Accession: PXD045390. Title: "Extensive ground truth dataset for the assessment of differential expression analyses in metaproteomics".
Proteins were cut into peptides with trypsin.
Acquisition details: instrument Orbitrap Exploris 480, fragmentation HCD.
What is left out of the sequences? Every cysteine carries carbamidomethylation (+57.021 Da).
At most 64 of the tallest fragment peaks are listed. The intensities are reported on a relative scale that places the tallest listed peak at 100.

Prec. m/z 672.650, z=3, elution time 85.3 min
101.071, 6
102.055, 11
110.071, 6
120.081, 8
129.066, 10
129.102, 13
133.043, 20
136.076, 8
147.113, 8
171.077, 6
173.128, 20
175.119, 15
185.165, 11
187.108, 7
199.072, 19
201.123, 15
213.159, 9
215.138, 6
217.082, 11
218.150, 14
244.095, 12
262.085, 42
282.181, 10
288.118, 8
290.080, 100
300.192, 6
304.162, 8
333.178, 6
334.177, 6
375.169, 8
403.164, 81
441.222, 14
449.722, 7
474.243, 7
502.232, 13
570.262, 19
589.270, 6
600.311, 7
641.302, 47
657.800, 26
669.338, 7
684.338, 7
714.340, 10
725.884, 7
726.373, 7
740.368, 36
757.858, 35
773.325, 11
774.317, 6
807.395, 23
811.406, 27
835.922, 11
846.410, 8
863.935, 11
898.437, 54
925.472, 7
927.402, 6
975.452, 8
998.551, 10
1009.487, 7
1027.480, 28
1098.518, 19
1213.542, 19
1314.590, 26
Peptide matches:
1. CELVSITDAESAVAEHER 0.99
Formula: C82H134N24O33S
Calculated mass: 2014.9266 Da
Cleavages seen: 16 of 17
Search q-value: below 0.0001
Observed mass: 2014.928 Da
Order taken from the database: C1-E2
Interpreted peaks: 175.12 y_1 | 304.16 y_2 | 441.22 y_3 | 570.26 y_4 | 641.30 y_5 | 740.37 y_6 | 811.41 y_7 | 898.44 y_8 | 449.72 y_8²⁺ | 1027.48 y_9 | 1098.52 y_10 | 1213.54 y_11 | 1314.59 y_12 | 657.80 y_12²⁺ | 714.34 y_13²⁺ | 757.86 y_14²⁺ | 807.40 y_15²⁺ | 863.94 y_16²⁺ | 290.08 b_2 | 403.16 b_3 | 502.23 b_4 | 589.27 b_5 | 684.34 b_6-H2O | 133.04 a_1 | 262.09 a_2 | 375.17 a_3 | 173.13 internal SI-CO | 185.17 internal LV-CO | 187.11 internal VS | 199.07 internal TD-H2O | 201.12 internal SI | 213.16 internal LV | 215.14 internal IT | 217.08 internal TD | 282.18 internal LVS-H2O | 288.12 internal TDA | 300.19 internal LVS | 102.06 imm E | 110.07 imm H